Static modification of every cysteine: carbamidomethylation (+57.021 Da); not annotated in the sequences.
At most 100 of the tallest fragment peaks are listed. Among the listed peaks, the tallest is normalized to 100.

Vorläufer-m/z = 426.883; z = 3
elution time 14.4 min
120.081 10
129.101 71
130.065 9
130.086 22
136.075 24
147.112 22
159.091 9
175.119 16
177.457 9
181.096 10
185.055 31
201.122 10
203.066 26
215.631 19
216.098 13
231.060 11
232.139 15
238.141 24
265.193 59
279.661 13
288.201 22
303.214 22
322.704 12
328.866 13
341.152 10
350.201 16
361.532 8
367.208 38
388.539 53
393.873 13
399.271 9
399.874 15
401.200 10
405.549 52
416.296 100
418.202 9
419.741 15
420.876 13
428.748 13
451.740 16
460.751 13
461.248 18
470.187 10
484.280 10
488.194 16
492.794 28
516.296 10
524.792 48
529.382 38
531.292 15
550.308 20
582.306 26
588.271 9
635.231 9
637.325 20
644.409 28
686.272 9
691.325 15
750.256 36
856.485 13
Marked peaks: 147.11: y1 +K | 303.21: y2 +R | 416.30: y3 +I | 529.38: y4 +L | 265.19: y4++ | 644.41: y5 +D | 322.70: y5++ | 460.75: y7++ +EM(ox) | 524.79: y8++ +K | 582.31: y9++ +D | 388.54: y9+++ | 231.06: b2 +DD | 488.19: b4 +KE | 635.23: b5 +M(ox) | 750.26: b6 +D | 129.10: y1-H2O | 130.09: y1-NH3 | 399.27: y3-NH3 | 856.49: y7-CH4SO | 428.75: y7-CH4SO++ | 451.74: y7-H2O++ | 492.79: y8-CH4SO++ | 550.31: y9-CH4SO++ | 470.19: b4-H2O | 203.07: a2 | 405.55: parent-CH4SO+++ | 420.88: parent-H2O+++
Putative peptide: DDKEM(ox)DLIRK (prob. 99%)
Modified residues: oxidation on M5
Chemical formula: C52H91N15O20S
Calculated monoisotopic mass: 1277.6286 Da
Share of listed intensity explained: 62%
Bonds covered: 9 of 9
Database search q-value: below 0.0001
Neutral mass: 1277.627 Da
Residues the ladder does not order: none

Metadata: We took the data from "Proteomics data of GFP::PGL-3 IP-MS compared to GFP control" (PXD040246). The sample originates from Caenorhabditis elegans. Recorded for this sample: material: embryos; treatment: heat stress (26 °C); extract: GFP-Trap immunoprecipitation. Proteins were cut into peptides with trypsin. Measured on Orbitrap Exploris 480 (HCD).